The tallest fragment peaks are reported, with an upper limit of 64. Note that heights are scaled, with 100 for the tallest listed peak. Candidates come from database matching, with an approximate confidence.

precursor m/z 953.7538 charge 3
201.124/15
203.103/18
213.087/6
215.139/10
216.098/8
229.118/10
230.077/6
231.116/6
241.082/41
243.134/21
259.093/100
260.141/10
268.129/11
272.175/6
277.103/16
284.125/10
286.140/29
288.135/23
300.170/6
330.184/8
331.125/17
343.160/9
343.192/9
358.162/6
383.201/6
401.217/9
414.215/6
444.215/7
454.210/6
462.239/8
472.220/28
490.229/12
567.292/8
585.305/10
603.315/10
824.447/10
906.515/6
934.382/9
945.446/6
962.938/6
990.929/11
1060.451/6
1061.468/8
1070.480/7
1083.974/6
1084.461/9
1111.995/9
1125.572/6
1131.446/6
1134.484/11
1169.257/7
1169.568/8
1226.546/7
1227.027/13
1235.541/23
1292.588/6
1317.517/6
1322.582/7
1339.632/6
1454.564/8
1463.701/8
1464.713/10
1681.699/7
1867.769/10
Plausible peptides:
  TTTWIWNLHADAHDFDSQTNDLEE (confidence 90%)
Modifications: none
Chemical formula: C125H175N33O45
Error: -0.8 ppm
Share of listed intensity explained: 63%
Bond coverage: 8 of 23
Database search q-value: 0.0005
Termini: one end was not made by the enzyme
Peak assignments: int(DL-CO) (201.124); b2+ (203.103); int(LE-CO) (215.139); int(SQ) (216.098); int(DL) (229.118); int(ND) (230.077); int(LE) (243.134); y2-H2O+ (259.093); int(TW-CO) (260.141); int(WI-CO) (272.175); y2+ (277.103); b3-H2O+ (286.140); int(TW) (288.135); int(WI) (300.170); int(DSQ) (331.125); int(NDL) (343.160); int(DLE) (358.162); int(TWI) (401.217); int(IWN) (414.215); a4+ (462.239); b4-H2O+ (472.220); b4+ (490.229); b5-H2O+ (585.305); b5+ (603.315); b16++ (962.938); b18-H2O++ (1061.468); b18++ (1070.480); b19-H2O++ (1111.995); b21-H2O++ (1226.546); b21-NH3++ (1227.027); b21++ (1235.541); b11+ (1339.632)

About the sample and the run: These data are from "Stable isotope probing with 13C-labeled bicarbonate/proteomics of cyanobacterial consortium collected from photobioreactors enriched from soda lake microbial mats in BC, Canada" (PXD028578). Source species: Phormidium sp. OSCR. Experimental condition: material: cell pellet; treatment: 13C-bicarbonate (2% 13C); setting: stirred photobioreactor, 16:8 h light:dark. Enzyme used for proteolysis: trypsin. MS/MS on Q Exactive, fragmentation by HCD.